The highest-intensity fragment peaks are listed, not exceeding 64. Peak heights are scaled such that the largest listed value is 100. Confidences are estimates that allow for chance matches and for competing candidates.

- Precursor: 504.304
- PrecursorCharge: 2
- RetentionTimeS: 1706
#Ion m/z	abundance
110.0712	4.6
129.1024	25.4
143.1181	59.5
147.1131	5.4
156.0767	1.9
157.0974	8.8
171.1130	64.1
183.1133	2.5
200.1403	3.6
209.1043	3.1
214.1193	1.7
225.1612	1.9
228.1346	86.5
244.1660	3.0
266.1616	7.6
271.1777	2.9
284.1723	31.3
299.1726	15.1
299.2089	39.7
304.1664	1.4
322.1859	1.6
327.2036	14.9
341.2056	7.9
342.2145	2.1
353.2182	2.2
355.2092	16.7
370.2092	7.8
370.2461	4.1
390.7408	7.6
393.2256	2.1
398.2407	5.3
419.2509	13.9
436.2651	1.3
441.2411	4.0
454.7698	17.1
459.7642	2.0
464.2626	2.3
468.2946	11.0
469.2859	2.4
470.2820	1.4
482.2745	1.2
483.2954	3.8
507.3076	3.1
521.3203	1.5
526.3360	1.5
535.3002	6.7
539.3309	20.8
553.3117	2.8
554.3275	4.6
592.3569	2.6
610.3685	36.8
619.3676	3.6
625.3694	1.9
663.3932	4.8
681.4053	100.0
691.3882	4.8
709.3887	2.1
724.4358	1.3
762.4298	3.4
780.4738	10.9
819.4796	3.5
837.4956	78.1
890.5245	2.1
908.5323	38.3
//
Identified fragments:
147.1131  y(1) +K
837.4956  y(7)
419.2509  y(7)^2
908.5323  y(8) +A
454.7698  y(8)^2
171.1130  b(2) +VA
299.2089  b(3) +K
625.3694  b(6) +QTP
762.4298  b(7) +H
129.1024  y(1)-H2O
691.3882  y(6)-H2O
819.4796  y(7)-H2O
890.5245  y(8)-H2O
143.1181  a(2)
200.1403  int. AK
110.0712  immonium H
Proposed sequence: VAKQTPHVK
How sure: almost certain, 98%
PTMs: none; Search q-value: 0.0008; Protein: Tyrosine-protein phosphatase non-receptor type 13 (Ptpn13, Q64512); Taxon: Mus musculus; Precursor neutral mass: 1006.593 Da

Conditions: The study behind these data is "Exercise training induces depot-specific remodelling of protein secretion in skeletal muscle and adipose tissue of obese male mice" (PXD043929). The sample was sourced from Mus musculus. Recorded for this sample: material: visceral (epididymal) adipose tissue explant secretome; treatment: exercise training; health: obese; medium: EX-CELL 325 PF CHO serum-free medium. The proteins underwent trypsin digestion.